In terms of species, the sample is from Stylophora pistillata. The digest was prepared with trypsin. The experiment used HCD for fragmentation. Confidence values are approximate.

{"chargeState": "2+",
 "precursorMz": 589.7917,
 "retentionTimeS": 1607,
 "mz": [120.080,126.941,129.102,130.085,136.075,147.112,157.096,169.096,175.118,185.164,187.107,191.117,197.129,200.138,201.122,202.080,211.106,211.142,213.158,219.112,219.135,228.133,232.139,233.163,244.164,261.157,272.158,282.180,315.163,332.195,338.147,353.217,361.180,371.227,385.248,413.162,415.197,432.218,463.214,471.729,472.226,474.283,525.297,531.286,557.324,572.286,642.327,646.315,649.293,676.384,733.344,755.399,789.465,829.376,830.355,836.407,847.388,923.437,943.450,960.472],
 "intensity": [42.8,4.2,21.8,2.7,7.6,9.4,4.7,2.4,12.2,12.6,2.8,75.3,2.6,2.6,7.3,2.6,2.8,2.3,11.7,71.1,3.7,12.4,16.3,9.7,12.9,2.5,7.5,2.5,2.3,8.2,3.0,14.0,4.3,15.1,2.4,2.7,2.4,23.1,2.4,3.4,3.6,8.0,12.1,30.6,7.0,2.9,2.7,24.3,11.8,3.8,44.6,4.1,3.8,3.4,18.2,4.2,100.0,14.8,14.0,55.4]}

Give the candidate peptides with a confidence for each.
AFLNSDVAEGR
Confidence: 99%

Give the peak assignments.
120.080 immonium F
175.118 y1
191.117 a2
200.138 internal-LN-CO
202.080 internal-NS
219.112 b2
228.133 internal-LN
232.139 y2
233.163 internal-FL-CO
261.157 internal-FL
315.163 internal-LNS
332.195 b3
361.180 y3
432.218 y4
471.729 y9-H2O^2
472.226 y9-NH3^2
531.286 y5
646.315 y6
733.344 y7
829.376 y8-H2O
830.355 y8-NH3
847.388 y8
943.450 y9-NH3
960.472 y9

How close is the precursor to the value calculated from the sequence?
The calculated m/z is 589.7937, so the error is -3.3 ppm.

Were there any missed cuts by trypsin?
Zero missed sites.